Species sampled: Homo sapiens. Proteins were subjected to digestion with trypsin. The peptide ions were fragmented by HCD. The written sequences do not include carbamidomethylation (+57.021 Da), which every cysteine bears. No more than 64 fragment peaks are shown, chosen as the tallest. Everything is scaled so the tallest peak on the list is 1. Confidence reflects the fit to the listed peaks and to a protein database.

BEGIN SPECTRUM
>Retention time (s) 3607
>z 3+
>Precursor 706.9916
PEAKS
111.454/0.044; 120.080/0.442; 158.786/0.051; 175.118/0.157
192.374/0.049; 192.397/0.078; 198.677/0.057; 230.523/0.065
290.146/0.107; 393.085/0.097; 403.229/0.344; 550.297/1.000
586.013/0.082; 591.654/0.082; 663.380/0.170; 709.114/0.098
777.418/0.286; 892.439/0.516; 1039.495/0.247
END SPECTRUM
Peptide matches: {"VSSQAEDTSSSFDNLFIDR with an M+1 precursor": "90%"}
Elemental formula: C89H136N24O36; Explained intensity: 76%; Bond coverage: 7 of 18; Precursor neutral mass: 2117.953 Da (M+1 peak); Order taken from the database: V1-F12
Identified fragments:
120.080 imm F
175.118 y1
290.146 y2
403.229 y3
550.297 y4
663.380 y5
777.418 y6
892.439 y7